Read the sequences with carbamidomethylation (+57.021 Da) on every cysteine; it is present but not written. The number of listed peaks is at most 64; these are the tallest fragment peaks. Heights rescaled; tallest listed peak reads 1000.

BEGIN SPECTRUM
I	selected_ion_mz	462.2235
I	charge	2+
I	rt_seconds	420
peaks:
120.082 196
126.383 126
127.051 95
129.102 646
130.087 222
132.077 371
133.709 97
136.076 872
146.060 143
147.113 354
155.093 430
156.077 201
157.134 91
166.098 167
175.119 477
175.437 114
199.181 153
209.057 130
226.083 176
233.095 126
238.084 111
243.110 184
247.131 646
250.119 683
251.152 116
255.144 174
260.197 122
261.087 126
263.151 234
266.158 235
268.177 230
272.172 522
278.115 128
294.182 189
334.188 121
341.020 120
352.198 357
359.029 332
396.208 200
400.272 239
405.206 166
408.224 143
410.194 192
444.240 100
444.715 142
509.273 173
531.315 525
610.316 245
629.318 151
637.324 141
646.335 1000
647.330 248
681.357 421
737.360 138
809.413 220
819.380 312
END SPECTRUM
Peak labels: 175.119 [y1], 272.172 [y2], 400.272 [y3], 531.315 [y4], 266.158 [y4 2+], 646.335 [y5], 809.413 [y6], 405.206 [y6 2+], 278.115 [b2], 255.144 [y2-NH3], 629.318 [y5-NH3], 261.087 [b2-NH3], 250.119 [a2], 136.076 [immonium Y]
Leading candidate: NYDMKPR
Posterior probability: 0.99
Mods: none | Theoretical neutral mass: 922.4331 Da | Precursor error: -0.7 ppm | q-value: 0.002 | Neutral mass: 922.432 Da

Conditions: Proteolytic enzyme: trypsin. Instrument for these spectra: Q Exactive HF.